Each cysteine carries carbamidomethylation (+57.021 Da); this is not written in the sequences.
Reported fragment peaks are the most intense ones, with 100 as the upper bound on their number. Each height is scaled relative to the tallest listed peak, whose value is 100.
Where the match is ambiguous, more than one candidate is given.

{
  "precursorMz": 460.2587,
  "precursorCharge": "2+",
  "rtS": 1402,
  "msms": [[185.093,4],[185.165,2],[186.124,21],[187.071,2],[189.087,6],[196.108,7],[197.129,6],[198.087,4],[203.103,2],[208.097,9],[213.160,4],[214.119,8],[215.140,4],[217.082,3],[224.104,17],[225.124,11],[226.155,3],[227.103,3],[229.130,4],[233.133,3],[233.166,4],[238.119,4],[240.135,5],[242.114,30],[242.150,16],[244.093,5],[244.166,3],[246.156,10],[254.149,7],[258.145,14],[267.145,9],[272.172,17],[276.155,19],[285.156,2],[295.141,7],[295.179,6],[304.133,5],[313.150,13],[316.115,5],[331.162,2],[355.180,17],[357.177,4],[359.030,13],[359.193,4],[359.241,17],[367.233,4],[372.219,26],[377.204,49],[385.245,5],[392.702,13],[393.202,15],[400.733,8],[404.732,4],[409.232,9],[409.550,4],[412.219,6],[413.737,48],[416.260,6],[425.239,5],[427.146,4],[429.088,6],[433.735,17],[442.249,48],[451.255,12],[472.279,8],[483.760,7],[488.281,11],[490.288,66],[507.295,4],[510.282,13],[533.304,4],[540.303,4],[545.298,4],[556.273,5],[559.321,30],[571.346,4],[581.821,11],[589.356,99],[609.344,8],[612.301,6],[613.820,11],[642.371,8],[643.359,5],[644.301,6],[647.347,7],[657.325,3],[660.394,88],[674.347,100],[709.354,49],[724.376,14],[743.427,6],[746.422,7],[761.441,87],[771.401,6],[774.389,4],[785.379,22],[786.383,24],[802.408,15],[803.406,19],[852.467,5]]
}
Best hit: GTTAVLTEK
Probability: 99%
Close rivals: n/a
Mods: none; Chemical formula: C39H70N10O15; Calculated mass: 918.5022 Da; Precursor error: +0.7 ppm; Share of listed intensity explained: 38%; Bonds covered: 6 of 8; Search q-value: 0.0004; Protein match: Proteasome subunit beta type-7 (PSMB7, Q99436); Observed mass: 918.503 Da
Assignments:
589.356 → y5
660.394 → y6
761.441 → y7
490.288 → y4
377.204 → y3
242.114 → b3-H2O
372.219 → y7-H2O²⁺
276.155 → y2
258.145 → y2-H2O
313.150 → b4-H2O
451.255 → precursor-H2O²⁺
472.279 → y4-H2O
743.427 → y7-H2O
295.179 → y5²⁺
412.219 → b5-H2O
385.245 → int TAVL
359.193 → y3-H2O
571.346 → y5-H2O
331.162 → b4

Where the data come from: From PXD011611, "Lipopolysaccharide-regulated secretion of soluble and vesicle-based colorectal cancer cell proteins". The sample originates from Homo sapiens. Conditioned medium collected after 18 h ± LPS, concentrated, ultracentrifuged into EV pellet and soluble fraction; SDS-PAGE, lanes cut in 3 slices, in-gel trypsin digestion; nanoLC C18 60 min gradient, Q Exactive top-10 HCD DDA. Recorded for this sample: health: colorectal cancer. The protein sample was treated with trypsin for digestion. Data were collected with HCD fragmentation on Q Exactive.